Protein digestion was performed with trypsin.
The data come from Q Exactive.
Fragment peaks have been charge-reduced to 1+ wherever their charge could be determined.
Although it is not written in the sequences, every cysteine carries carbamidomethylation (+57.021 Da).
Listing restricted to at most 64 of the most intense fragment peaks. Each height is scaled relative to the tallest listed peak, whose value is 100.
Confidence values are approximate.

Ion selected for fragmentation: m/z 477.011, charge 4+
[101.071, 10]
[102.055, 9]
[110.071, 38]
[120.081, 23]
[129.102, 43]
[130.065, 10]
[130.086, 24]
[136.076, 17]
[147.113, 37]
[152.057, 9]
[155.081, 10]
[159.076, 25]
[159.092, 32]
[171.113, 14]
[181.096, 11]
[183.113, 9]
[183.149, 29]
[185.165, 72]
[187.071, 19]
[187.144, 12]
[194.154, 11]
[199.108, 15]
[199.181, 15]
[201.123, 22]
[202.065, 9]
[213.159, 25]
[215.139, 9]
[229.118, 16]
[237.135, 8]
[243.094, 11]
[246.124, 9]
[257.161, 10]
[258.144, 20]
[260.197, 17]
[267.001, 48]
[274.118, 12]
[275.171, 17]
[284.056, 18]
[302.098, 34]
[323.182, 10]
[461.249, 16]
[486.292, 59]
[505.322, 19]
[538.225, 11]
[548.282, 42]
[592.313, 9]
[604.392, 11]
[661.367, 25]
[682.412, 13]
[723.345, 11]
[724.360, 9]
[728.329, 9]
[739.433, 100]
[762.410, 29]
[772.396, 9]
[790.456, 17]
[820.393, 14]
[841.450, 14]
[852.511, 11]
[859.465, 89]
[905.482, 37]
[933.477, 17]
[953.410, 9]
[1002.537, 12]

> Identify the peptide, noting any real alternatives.
IDADVHGKPIPTISWQK (very strong, 99%)

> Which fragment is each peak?
Q immonium: 101.07
H immonium: 110.07
y1-H2O: 129.10
y1-NH3: 130.09
y1: 147.11
W immonium: 159.09
a2: 201.12
b2: 229.12
y2-H2O: 257.16
y2-NH3: 258.14
y2: 275.17
int DAD: 302.10
int HGK: 323.18
y3: 461.25
y4: 548.28
y5: 661.37
y6: 762.41
y7-H2O: 841.45
y7: 859.47
a9: 905.48
b9: 933.48

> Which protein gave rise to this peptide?
Titin isoform X1 (ttn.1, A0AC58GHJ4), residues 16888 to 16904.